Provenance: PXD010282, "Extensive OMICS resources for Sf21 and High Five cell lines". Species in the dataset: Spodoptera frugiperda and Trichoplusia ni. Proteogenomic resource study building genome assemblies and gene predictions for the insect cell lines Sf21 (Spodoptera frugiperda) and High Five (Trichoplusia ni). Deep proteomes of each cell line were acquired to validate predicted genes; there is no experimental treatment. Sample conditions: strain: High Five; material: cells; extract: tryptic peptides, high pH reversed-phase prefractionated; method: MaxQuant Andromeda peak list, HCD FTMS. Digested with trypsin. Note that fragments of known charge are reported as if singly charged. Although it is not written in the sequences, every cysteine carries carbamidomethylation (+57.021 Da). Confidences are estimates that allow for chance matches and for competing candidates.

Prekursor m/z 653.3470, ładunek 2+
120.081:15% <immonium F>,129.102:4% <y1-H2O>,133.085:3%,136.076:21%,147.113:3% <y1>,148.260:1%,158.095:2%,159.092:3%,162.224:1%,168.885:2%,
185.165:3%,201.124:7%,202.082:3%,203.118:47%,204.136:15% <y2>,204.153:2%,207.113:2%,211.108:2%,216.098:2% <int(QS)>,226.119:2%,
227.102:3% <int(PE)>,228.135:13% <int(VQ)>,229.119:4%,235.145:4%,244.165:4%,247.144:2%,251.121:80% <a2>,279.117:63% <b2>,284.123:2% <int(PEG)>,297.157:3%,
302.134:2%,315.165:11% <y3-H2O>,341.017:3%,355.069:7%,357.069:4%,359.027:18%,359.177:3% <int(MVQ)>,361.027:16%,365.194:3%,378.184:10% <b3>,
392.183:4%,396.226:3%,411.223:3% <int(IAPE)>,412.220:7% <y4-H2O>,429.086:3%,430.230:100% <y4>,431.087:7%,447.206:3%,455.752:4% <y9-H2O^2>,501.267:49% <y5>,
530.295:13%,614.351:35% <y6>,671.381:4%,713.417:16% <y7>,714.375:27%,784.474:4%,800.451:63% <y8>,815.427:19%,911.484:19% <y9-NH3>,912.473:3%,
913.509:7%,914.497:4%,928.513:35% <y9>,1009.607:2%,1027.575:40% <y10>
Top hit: FMVQSVIAPEGK
Certainty: near certain, 99%
PTMs: none
Molecular formula: C59H96N14O17S
Intensity explained: 68%
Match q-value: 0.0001
Organism: Trichoplusia ni
Precursor neutral mass: 1304.679 Da